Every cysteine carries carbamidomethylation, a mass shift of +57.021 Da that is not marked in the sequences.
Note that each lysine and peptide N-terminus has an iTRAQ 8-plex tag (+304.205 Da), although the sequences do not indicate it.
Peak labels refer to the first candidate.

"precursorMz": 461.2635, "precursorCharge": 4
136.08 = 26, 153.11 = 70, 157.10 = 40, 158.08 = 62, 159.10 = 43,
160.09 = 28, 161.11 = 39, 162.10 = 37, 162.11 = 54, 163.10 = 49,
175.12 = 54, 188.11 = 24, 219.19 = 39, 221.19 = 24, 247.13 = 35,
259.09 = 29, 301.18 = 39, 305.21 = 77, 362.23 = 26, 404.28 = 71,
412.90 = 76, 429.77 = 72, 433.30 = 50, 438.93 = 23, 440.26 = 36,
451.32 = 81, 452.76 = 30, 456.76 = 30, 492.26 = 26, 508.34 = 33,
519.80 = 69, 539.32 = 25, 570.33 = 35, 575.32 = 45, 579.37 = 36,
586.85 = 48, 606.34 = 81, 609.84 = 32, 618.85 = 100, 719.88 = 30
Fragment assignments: y1 = 175.12 | y4 = 492.26 | y6(2+) = 519.80 | y7(2+) = 570.33 | y8(2+) = 618.85 | y8(3+) = 412.90 | y10(2+) = 719.88 | b1 = 404.28 | b3 = 606.34 | y8-CH4SO(2+) = 586.85 | y8-H2O(2+) = 609.84 | prec-H2O(4+) = 456.76
Sequence: VSDPTNKIM(ox)GR
How sure: 0.99
Calculated mass: 1841.0290 Da; Share of listed intensity explained: 36%; Backbone bonds with an ion: 6 of 10; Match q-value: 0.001; Protein: Clp R domain-containing protein (PHATR_25856, B5Y5I5); Location: 170-180; Organism: Phaeodactylum tricornutum; Neutral mass: 1841.025 Da; Order taken from the database: S2-D3, N6-K7, I8-G10

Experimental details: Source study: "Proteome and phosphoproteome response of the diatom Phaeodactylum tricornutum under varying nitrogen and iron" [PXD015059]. The sample was taken from Phaeodactylum tricornutum. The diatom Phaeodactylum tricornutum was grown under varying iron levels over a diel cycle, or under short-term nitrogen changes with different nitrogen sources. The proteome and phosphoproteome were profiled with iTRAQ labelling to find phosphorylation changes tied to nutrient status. Experimental condition: material: cells. Protease used: trypsin. Note that the instrument was LTQ Orbitrap Velos.